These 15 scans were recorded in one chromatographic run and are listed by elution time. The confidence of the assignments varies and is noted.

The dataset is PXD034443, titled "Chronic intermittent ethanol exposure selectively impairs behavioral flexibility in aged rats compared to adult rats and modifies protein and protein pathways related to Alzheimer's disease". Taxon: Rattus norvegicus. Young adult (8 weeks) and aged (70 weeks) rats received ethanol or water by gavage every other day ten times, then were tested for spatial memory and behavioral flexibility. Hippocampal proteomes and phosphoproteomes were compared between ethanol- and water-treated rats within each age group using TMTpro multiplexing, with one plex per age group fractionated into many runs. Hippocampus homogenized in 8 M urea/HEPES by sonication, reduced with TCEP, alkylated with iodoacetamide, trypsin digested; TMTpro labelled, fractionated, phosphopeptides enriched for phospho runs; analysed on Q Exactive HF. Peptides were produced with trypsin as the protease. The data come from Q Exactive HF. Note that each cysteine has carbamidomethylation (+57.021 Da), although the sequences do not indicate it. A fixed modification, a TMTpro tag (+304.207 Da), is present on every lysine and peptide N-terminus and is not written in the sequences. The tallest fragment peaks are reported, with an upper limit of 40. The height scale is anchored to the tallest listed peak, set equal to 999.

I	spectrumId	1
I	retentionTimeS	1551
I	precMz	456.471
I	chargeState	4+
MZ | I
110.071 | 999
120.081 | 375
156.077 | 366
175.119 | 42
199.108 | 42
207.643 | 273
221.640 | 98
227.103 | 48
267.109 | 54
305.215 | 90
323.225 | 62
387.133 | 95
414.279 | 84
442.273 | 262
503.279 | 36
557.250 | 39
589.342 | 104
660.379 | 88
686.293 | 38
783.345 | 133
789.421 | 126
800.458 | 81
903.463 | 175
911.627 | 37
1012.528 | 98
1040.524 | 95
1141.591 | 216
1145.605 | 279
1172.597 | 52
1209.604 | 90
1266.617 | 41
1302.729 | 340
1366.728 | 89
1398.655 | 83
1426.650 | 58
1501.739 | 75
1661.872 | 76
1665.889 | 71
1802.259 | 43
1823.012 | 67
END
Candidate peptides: {"HFAENHPECLQH": "secure"}
Calculated mass: 1821.8541 Da
Share of listed intensity explained: 65%
Bond coverage: 10 of 11
Interpreted peaks:
110.071 → Imm-H
120.081 → Imm-F
156.077 → y(1)
199.108 → internal-PE-CO
221.640 → b(1)++
227.103 → internal-PE
267.109 → y(2)-NH3
305.215 → tag ion
387.133 → internal-PEC
414.279 → a(1)
442.273 → b(1)
557.250 → y(4)
589.342 → b(2)
660.379 → b(3)
686.293 → y(5)
783.345 → y(6)
789.421 → b(4)
903.463 → b(5)
1012.528 → a(6)
1040.524 → b(6)
1266.617 → b(8)
1398.655 → a(9)
1426.650 → b(9)

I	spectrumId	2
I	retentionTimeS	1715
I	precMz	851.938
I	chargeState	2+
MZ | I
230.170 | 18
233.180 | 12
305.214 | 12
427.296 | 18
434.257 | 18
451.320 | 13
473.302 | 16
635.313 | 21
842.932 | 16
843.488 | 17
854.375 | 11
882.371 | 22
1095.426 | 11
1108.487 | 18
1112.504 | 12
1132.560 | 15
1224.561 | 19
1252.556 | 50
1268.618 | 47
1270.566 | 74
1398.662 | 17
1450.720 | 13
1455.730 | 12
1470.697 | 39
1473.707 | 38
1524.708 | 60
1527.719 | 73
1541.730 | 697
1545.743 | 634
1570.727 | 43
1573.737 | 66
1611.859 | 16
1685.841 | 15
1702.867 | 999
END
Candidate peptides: {"EHCEQLEK plus a sodium ion in place of a proton (+21.982 Da), site not determined": "uncertain"}
Interpreted peaks:
305.214 → tag ion
434.257 → b(1)
451.320 → y(1)
635.313 → y(7)++
842.932 → prec-H2O++
843.488 → y(4)
1132.560 → y(6)
1224.561 → a(7)
1252.556 → b(7)
1702.867 → prec

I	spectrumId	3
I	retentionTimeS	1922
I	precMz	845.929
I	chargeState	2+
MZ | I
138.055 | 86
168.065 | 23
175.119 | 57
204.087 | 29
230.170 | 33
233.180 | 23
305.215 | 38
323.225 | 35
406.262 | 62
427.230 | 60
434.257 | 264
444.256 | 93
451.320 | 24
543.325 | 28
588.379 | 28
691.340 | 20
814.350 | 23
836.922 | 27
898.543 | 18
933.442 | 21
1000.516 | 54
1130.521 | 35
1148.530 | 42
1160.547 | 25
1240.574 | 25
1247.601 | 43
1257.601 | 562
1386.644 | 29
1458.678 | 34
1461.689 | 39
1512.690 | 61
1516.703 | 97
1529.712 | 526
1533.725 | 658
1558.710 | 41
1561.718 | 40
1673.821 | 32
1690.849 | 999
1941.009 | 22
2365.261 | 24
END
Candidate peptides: {"EPCGGQNTVP[Oxidation]GVR": "favoured"}
Interpreted peaks:
175.119 → y(1)
305.215 → tag ion
406.262 → a(1)
427.230 → y(4)-NH3
434.257 → b(1)
444.256 → y(4)
543.325 → y(5)
691.340 → b(3)
836.922 → prec-H2O++
933.442 → b(6)
1000.516 → y(10)
1130.521 → b(8)-H2O
1148.530 → b(8)
1160.547 → y(11)
1240.574 → y(12)-NH3
1247.601 → b(9)
1257.601 → y(12)
1690.849 → prec

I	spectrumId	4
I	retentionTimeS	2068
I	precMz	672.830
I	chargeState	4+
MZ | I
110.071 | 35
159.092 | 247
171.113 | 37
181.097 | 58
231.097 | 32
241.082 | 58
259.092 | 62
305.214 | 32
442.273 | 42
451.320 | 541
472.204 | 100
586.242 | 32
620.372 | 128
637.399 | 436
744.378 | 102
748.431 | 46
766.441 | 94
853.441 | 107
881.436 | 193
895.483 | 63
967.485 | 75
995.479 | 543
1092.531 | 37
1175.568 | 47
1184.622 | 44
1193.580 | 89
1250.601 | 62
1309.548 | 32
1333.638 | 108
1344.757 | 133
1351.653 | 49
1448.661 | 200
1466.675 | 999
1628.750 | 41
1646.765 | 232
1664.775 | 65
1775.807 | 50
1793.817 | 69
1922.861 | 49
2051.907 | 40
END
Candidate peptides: {"HACAHNPTGTDPTEEEWK": "secure"}
Calculated mass: 2687.2895 Da
Share of listed intensity explained: 93%
Bond coverage: 14 of 17
Interpreted peaks:
110.071 → Imm-H
159.092 → Imm-W
231.097 → internal-TE
241.082 → internal-EE-H2O
259.092 → internal-EE
305.214 → tag ion
442.273 → b(1)
451.320 → y(1)
472.204 → internal-PTGTD
620.372 → y(2)-NH3
637.399 → y(2)
744.378 → b(4)
748.431 → y(3)-H2O
766.441 → y(3)
853.441 → a(5)
881.436 → b(5)
895.483 → y(4)
967.485 → a(6)
995.479 → b(6)
1092.531 → b(7)
1175.568 → b(8)-H2O
1193.580 → b(8)
1250.601 → b(9)
1333.638 → b(10)-H2O
1351.653 → b(10)
1448.661 → b(11)-H2O
1466.675 → b(11)
1646.765 → b(13)-H2O
1664.775 → b(13)
1775.807 → b(14)-H2O
1793.817 → b(14)
1922.861 → b(15)
2051.907 → b(16)

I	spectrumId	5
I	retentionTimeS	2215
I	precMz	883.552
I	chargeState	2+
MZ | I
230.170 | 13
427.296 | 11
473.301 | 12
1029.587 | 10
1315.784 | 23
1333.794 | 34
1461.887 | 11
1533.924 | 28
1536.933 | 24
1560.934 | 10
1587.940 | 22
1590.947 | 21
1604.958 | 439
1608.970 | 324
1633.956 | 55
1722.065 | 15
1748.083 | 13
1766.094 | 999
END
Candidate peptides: {"KGTVVAEK + a sodium ion in place of a proton (+21.982 Da) (site open)": "uncertain"}
Interpreted peaks:
1029.587 → y(7)
1315.784 → b(7)
1766.094 → prec

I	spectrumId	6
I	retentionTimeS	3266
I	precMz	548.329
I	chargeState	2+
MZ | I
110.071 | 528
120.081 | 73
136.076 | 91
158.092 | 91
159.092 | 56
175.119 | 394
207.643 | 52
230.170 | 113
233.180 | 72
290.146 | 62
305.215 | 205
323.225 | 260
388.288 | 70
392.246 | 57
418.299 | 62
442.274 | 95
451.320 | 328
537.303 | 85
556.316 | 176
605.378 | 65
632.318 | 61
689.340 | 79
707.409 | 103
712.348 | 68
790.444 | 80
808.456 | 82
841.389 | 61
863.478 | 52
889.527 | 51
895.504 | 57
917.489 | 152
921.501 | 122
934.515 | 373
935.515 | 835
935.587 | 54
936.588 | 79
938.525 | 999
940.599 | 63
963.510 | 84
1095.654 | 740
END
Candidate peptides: {"MTLGTLR": "favoured"}
Interpreted peaks:
158.092 → y(1)-NH3
175.119 → y(1)
305.215 → tag ion
537.303 → b(2)
707.409 → b(4)
790.444 → b(5)-H2O
808.456 → b(5)
1095.654 → prec

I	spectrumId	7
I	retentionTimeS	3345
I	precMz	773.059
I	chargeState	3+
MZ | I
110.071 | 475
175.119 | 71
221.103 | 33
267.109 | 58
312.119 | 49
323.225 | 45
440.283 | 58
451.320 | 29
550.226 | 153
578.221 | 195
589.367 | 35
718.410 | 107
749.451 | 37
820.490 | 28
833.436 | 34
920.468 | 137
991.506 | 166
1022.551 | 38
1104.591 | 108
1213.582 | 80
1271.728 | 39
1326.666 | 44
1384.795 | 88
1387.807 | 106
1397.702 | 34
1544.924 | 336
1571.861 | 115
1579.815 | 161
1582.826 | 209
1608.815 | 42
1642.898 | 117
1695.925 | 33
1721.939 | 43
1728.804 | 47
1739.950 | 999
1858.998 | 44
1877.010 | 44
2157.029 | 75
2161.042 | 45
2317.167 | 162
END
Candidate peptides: {"VN[Ammonia-loss]DEHPAYLASDEITTVR": "outside chance"}
Interpreted peaks:
110.071 → Imm-H
175.119 → y(1)
589.367 → y(5)
718.410 → y(6)
833.436 → y(7)
920.468 → y(8)
991.506 → y(9)
1104.591 → y(10)
1213.582 → b(8)
1326.666 → b(9)
1397.702 → b(10)
1728.804 → b(13)
2317.167 → prec

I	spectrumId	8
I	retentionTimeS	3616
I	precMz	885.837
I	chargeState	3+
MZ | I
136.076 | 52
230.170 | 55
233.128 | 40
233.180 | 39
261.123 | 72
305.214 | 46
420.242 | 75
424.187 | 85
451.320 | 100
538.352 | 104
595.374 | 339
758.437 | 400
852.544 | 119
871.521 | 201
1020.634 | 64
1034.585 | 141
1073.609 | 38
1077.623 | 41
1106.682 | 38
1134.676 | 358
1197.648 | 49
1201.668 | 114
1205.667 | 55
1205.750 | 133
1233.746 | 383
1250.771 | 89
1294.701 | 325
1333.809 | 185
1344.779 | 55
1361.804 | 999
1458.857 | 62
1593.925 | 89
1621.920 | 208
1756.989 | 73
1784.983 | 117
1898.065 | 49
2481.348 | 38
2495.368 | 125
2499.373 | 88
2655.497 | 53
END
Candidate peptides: {"DKPANVQPYYLYGSK": "secure"}
Calculated mass: 2654.4890 Da
Share of listed intensity explained: 88%
Bond coverage: 13 of 14
Interpreted peaks:
136.076 → Imm-Y
233.128 → internal-PY-CO
261.123 → internal-PY
305.214 → tag ion
420.242 → b(1)
424.187 → internal-PYY
451.320 → y(1)
538.352 → y(2)
595.374 → y(3)
758.437 → y(4)
852.544 → b(2)
871.521 → y(5)
1020.634 → b(4)
1034.585 → y(6)
1106.682 → a(5)
1134.676 → b(5)
1197.648 → y(7)
1205.750 → a(6)
1233.746 → b(6)
1294.701 → y(8)
1333.809 → a(7)
1344.779 → b(7)-NH3
1361.804 → b(7)
1458.857 → b(8)
1593.925 → a(9)
1621.920 → b(9)
1756.989 → a(10)
1784.983 → b(10)
1898.065 → b(11)
2655.497 → prec

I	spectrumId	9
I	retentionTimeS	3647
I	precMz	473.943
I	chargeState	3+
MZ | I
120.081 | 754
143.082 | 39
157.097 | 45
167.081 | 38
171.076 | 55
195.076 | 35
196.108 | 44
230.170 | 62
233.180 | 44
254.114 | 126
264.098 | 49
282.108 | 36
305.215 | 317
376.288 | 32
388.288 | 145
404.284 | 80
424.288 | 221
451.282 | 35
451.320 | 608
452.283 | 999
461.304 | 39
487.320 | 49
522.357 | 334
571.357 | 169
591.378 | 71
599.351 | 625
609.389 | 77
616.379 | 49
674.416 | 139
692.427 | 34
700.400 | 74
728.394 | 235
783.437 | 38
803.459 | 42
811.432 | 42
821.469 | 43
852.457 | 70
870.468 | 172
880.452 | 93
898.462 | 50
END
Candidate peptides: {"FFET[Dehydrated]SAK": "probable", "FFETS[Dehydrated]AK": "outside chance"}
Localization is not certain.
Calculated mass: 1418.8055 Da
Share of listed intensity explained: 84%
Bond coverage: 6 of 6
Interpreted peaks for the leading candidate:
120.081 → Imm-F
143.082 → internal-T[Dehydrated]S-CO
171.076 → internal-T[Dehydrated]S
305.215 → tag ion
424.288 → a(1)
451.320 → y(1)
452.283 → b(1)
522.357 → y(2)
571.357 → a(2)
591.378 → y(3)-H2O
599.351 → b(2)
609.389 → y(3)
674.416 → y(4)-H2O
692.427 → y(4)
700.400 → a(3)
728.394 → b(3)
783.437 → a(4)
803.459 → y(5)-H2O
811.432 → b(4)
821.469 → y(5)
870.468 → a(5)
880.452 → b(5)-H2O
898.462 → b(5)

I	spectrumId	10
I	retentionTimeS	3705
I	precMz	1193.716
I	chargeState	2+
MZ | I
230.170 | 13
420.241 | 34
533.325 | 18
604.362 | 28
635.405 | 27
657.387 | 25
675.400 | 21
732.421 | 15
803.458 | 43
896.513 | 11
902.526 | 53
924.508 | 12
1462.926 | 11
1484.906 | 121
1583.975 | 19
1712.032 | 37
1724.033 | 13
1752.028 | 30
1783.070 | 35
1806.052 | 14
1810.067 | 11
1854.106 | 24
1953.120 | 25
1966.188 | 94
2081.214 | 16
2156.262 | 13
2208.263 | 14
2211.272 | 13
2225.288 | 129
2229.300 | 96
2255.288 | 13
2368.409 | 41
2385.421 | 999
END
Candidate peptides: not identified

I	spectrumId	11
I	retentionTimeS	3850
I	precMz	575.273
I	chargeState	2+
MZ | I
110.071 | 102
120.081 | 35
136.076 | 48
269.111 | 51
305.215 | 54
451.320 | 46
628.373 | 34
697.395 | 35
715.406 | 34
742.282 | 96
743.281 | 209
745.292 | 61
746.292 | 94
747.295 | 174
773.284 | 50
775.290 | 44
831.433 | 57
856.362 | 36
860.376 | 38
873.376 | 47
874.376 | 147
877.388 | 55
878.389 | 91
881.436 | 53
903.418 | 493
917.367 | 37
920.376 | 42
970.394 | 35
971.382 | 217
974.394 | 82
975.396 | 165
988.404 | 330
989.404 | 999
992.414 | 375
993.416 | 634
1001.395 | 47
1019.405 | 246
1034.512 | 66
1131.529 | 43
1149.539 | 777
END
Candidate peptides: none found

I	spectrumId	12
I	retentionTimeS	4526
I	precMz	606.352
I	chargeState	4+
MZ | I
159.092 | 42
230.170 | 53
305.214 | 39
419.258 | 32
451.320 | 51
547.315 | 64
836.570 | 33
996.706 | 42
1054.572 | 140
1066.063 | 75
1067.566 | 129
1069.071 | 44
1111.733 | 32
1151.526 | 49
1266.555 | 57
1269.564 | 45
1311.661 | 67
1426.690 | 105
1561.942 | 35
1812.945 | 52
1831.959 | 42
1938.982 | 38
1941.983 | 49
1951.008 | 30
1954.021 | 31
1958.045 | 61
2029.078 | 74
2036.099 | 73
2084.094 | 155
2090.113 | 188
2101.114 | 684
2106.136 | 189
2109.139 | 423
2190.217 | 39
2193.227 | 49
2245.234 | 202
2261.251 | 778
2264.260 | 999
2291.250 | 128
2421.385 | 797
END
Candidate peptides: {"NQWQLSLDDLKK with a sodium ion in place of a proton (+21.982 Da) (unlocalised)": "uncertain"}
Interpreted peaks:
159.092 → Imm-W
305.214 → tag ion
419.258 → b(1)
451.320 → y(1)
547.315 → b(2)
996.706 → y(3)
1111.733 → y(4)
1311.661 → b(8)
1426.690 → b(9)
1561.942 → y(8)

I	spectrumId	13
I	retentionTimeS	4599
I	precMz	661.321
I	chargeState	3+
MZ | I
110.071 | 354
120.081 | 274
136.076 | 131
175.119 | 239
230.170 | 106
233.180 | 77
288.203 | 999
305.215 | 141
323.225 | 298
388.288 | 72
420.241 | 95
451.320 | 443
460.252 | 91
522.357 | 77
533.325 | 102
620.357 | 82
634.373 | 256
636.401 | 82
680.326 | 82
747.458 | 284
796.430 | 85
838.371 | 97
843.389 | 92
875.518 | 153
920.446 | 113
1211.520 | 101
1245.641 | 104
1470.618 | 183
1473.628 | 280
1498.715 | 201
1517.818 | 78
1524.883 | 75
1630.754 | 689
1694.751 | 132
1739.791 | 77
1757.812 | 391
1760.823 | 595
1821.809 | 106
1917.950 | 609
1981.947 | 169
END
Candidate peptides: {"DSLLQDGEFTM[Oxidation]DLR and a sodium ion in place of a proton (+21.982 Da), position not fixed by the fragments": "outside chance"}
Interpreted peaks:
120.081 → Imm-F
175.119 → y(1)
288.203 → y(2)
305.215 → tag ion
420.241 → b(1)
620.357 → b(3)
920.446 → y(8)-CH4SO
1498.715 → y(13)-CH4SO
1630.754 → b(12)-CH4SO
1694.751 → b(12)
1981.947 → prec

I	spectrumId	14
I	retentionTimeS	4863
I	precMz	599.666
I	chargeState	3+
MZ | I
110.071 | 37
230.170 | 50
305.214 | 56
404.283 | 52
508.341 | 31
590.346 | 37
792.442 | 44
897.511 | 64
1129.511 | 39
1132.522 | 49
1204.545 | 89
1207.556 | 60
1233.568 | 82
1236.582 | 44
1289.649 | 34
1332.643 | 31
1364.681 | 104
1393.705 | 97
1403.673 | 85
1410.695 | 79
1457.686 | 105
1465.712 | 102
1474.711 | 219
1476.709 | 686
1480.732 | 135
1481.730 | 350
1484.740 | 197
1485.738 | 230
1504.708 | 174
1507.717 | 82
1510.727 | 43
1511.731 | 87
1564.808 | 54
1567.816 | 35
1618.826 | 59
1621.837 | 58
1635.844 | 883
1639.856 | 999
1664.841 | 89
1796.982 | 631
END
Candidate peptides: no reliable match

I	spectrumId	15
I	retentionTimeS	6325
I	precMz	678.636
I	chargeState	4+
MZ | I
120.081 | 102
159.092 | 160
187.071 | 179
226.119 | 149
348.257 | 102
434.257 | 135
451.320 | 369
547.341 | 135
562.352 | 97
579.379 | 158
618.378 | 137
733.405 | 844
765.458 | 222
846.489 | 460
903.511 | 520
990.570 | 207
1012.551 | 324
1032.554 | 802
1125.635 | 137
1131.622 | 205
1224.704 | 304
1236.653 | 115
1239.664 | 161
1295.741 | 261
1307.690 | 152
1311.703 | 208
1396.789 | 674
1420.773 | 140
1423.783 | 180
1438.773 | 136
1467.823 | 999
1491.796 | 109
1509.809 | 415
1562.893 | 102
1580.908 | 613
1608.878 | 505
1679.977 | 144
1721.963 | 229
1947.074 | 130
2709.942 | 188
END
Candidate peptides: unassigned